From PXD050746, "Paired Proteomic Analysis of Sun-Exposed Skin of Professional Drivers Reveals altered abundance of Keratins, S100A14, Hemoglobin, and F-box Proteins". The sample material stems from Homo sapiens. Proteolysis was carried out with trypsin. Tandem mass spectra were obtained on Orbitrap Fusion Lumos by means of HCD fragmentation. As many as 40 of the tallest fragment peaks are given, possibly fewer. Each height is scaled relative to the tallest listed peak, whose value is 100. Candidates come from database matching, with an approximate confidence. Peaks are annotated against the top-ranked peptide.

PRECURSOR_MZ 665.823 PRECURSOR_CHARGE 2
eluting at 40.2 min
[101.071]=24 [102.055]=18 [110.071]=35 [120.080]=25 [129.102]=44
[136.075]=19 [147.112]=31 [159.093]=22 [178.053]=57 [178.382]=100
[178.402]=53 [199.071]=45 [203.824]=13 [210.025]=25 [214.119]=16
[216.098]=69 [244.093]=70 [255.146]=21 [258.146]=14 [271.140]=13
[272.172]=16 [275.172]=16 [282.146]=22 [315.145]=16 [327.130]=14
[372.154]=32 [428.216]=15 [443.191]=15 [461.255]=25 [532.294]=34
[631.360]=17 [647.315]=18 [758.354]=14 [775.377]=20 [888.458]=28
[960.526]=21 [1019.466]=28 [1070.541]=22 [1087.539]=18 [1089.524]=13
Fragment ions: y1 +K 147.112, y2 +Q 275.172, y3 +W 461.255, y4 +A 532.294, y5 +D 647.315, y6 +Q 775.377, y7 +L 888.458, y9 +QA 1087.539, b2 +(cam)-GE 244.093, b3 +Q 372.154, b4 +A 443.191, y1-18 129.102, y2-17 258.146, y6-17 758.354, y9-17 1070.541, a2 216.098, internal-WQ 315.145, internal-ALQD 428.216, Imm-Q 101.071, Imm-E 102.055, Imm-W 159.093
Match: (cam)-GEQALQDAWQK
Probability correct: 60%
Lower-ranked matches: GE(cam)QALQDAWQK (10%)
The doubt is over which residue is modified.